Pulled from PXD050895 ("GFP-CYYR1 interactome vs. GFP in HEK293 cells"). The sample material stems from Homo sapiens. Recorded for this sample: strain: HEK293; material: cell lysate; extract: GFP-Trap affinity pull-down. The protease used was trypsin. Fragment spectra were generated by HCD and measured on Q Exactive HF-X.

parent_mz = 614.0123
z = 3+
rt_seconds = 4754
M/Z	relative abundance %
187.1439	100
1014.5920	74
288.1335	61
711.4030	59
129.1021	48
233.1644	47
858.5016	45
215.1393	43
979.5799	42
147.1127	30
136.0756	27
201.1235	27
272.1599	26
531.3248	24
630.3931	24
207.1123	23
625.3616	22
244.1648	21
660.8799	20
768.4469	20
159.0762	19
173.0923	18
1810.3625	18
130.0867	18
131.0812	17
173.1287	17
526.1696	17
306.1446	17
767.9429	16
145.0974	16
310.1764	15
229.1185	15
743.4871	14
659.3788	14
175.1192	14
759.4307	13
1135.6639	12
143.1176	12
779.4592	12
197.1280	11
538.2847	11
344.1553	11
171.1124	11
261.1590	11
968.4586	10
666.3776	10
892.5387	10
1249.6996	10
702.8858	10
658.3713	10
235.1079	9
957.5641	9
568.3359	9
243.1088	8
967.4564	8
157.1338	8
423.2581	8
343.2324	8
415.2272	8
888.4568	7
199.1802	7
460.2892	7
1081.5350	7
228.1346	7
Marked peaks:
* 147.1127 = y1
* 310.1764 = y2
* 423.2581 = y3
* 538.2847 = y4
* 666.3776 = y5
* 779.4592 = y6
* 892.5387 = y7
* 979.5799 = y8
* 1135.6639 = y10
* 568.3359 = y10²⁺
* 1249.6996 = y11
* 625.3616 = y11²⁺
* 660.8799 = y12²⁺
* 711.4030 = y13²⁺
* 767.9429 = y14²⁺
* 159.0762 = b2
* 306.1446 = b3
* 129.1021 = y1-H2O
* 130.0867 = y1-NH3
* 531.3248 = y9-NH3²⁺
* 702.8858 = y13-NH3²⁺
* 759.4307 = y14-NH3²⁺
* 288.1335 = b3-H2O
* 131.0812 = a2
* 243.1088 = internal-ANG
* 344.1553 = internal-TANG
* 136.0756 = immonium Y
* 768.4469 = y14²⁺+i
First choice: ASFITANGVSLLKDLYK
ID confidence: firm, 99%
Mods: none; Elemental formula: C85H138N20O25; Calculated monoisotopic mass: 1839.0142 Da; Explained intensity: 45%; Source protein: Protein unc-45 homolog A (UNC45A, Q9H3U1); Protein positions: 471-487
Another precursor seems to contribute: TLGVDLVALATR (2+, m/z 614.87): y1 175.1192, b2 215.1393, b3 272.1599, y4 460.2892, y6 630.3931, y8 858.5016, y9 957.5641, y10 1014.5920